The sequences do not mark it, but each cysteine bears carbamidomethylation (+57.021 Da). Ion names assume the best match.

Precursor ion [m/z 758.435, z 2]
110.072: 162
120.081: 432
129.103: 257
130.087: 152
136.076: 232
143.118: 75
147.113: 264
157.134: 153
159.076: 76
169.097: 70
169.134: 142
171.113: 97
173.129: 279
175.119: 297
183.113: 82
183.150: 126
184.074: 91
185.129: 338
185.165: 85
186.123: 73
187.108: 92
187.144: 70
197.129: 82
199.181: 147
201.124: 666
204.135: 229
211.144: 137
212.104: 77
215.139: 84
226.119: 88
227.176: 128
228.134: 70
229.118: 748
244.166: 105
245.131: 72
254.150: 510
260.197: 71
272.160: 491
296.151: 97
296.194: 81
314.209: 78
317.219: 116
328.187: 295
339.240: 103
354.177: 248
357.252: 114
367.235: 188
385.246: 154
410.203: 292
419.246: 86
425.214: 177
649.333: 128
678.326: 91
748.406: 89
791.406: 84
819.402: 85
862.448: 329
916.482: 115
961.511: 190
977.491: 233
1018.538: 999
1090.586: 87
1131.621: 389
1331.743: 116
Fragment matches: 175.12 -> y_1; 419.25 -> y_3; 649.33 -> y_5; 748.41 -> y_6; 862.45 -> y_7; 961.51 -> y_8; 1018.54 -> y_9; 1131.62 -> y_10; 1331.74 -> y_12; 185.13 -> b_2; 272.16 -> b_3; 385.25 -> b_4; 254.15 -> b_3-H2O; 367.24 -> b_4-H2O; 157.13 -> a_2; 244.17 -> a_3; 357.25 -> a_4; 314.21 -> internal SLL
Hits:
#1 IASLLGVNVTELMR 99%
Mods: none
Chemical formula: C66H118N18O20S
Share of listed intensity explained: 39%
From protein: Non-muscle myosin heavy chain II (nmy-2, Q22869)
Organism: Caenorhabditis elegans
Precursor neutral mass: 1514.855 Da
Residues whose order the peaks leave open: I1-A2, T10-E11, L12-M13

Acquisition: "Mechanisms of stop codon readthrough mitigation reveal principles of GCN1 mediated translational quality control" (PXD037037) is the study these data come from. Species in the dataset: Caenorhabditis elegans and Homo sapiens. Enzyme used for proteolysis: trypsin. Instrument: Q Exactive HF; fragmentation: HCD.